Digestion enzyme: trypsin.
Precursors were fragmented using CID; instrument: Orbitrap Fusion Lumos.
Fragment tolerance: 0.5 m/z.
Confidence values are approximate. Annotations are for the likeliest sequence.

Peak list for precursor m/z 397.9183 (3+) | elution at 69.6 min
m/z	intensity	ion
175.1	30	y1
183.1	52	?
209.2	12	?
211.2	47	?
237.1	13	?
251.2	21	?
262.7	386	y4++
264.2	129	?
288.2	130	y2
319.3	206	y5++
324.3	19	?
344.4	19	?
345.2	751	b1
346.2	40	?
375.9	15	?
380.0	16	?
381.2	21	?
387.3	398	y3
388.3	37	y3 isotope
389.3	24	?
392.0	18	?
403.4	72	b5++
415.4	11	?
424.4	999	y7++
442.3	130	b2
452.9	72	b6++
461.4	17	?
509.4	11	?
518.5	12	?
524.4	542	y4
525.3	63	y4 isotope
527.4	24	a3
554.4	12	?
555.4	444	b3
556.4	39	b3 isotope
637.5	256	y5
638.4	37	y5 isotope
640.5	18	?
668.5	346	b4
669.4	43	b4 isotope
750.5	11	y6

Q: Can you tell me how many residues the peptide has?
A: Length: 8 residues.

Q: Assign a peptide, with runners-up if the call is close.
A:
  (tmt)-DPILHVLR (confidence 0.99)

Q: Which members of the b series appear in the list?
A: b1, b2, b3, b4, b5 and b6.

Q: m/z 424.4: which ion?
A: What appears at m/z 424.4 is y7++, namely the last 7 residues (PILHVLR), charge 2+.

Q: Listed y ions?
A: y1, y2, y3, y4, y5, y6 and y7.